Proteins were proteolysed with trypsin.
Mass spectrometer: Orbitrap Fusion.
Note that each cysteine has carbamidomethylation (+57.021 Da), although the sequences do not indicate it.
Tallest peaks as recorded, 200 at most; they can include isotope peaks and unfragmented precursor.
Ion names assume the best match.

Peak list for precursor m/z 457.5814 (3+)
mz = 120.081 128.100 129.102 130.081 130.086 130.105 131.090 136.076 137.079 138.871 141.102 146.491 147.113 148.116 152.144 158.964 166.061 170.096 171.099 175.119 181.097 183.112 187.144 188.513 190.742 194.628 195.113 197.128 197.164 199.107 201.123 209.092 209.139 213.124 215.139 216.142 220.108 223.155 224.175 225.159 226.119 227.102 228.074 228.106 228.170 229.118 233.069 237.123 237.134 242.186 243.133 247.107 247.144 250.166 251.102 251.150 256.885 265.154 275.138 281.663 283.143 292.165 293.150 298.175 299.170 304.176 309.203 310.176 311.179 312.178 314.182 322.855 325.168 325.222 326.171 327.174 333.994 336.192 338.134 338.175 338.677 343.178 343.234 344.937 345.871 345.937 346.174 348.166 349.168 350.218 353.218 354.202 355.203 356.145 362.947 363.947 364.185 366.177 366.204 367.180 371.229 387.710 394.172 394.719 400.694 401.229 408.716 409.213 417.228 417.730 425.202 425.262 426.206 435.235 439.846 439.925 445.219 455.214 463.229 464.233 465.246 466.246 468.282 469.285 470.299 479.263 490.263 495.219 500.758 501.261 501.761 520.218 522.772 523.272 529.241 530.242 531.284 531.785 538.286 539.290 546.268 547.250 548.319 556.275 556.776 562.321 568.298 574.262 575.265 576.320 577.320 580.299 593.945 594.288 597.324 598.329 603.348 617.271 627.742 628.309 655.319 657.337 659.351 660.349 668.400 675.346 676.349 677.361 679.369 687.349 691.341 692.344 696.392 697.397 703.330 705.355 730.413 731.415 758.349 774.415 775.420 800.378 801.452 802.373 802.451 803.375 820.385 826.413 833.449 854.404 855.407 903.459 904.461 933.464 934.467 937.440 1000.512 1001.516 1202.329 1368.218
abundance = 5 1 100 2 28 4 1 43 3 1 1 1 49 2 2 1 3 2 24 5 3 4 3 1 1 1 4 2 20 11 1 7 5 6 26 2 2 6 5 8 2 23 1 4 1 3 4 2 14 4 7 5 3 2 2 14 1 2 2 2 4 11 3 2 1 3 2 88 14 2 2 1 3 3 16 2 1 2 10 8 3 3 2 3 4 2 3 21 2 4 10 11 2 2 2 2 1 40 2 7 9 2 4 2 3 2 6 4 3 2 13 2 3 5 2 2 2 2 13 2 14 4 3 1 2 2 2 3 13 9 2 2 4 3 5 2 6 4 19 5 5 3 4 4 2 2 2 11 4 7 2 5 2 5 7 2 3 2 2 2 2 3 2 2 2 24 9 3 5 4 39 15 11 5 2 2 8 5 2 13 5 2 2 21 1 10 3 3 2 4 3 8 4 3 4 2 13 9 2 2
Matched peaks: 147.113 y1 +K | 310.176 y2 +Y | 425.202 y3 +D | 538.286 y4 +L | 675.346 y5 +H | 338.175 y5++ | 774.415 y6 +V | 387.710 y6++ | 903.459 y7 +E | 1000.512 y8 +P | 500.758 y8++ | 242.186 b2 +KL | 371.229 b3 +E | 468.282 b4 +P | 597.324 b5 +E | 696.392 b6 +V | 833.449 b7 +H | 417.228 b7++ | 531.284 b9++ +LD | 129.102 y1-H2O | 130.086 y1-NH3 | 292.165 y2-H2O | 293.150 y2-NH3 | 657.337 y5-H2O | 556.275 y9-H2O++ | 224.175 b2-H2O | 225.159 b2-NH3 | 353.218 b3-H2O | 354.202 b3-NH3 | 580.299 b5-NH3 | 679.369 b6-NH3 | 408.716 b7-NH3++ | 522.772 b9-NH3++ | 343.234 a3 | 668.400 a6 | 199.107 int(EP-CO) | 201.123 int(EV-CO) | 209.092 int(EP-H2O) | 209.139 int(VH-CO) | 215.139 int(LE-CO) | 223.155 int(HL-CO) | 227.102 int(EP) | 229.118 int(EV) | 237.134 int(VH) | 243.133 int(LE) | 251.150 int(HL) | 326.171 int(PEV) | 338.134 int(EPE-H2O) | 348.166 int(EVH-H2O) | 350.218 int(VHL) | 356.145 int(EPE) | 366.177 int(EVH) | 455.214 int(EPEV) | 463.229 int(PEVH) | 465.246 int(VHLD) | 479.263 int(EVHL) | 529.241 int(HLDY) | 691.341 int(PEVHLD) | 136.076 immonium Y | 130.105 y1-H2O 13C | 131.090 y1-NH3 13C | 137.079 immonium Y 13C | 148.116 y1 13C | 216.142 int(LE-CO) 13C | 228.106 int(EP) 13C | 311.179 y2 13C | 327.174 int(PEV) 13C | 338.677 y5++ 13C | 349.168 int(EVH-H2O) 13C | 355.203 b3-NH3 13C | 367.180 int(EVH) 13C | 409.213 b7-NH3++ 13C | 417.730 b7++ 13C | 426.206 y3 13C | 464.233 int(PEVH) 13C | 466.246 int(VHLD) 13C | 469.285 b4 13C | 501.261 y8++ 13C | 501.761 y8++ 13C2 | 523.272 b9-NH3++ 13C | 530.242 int(HLDY) 13C | 531.785 b9++ 13C | 539.290 y4 13C | 556.776 y9-H2O++ 13C | 598.329 b5 13C | 676.349 y5 13C | 692.344 int(PEVHLD) 13C | 697.397 b6 13C | 775.420 y6 13C | 904.461 y7 13C | 1001.516 y8 13C
Peptide call: KLEPEVHLDYK (confidence 99%)
Precursor mass error: -1.3 ppm; Share of listed intensity explained: 73%; Bond coverage: 9 of 10; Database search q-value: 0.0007; Neutral mass: 1369.722 Da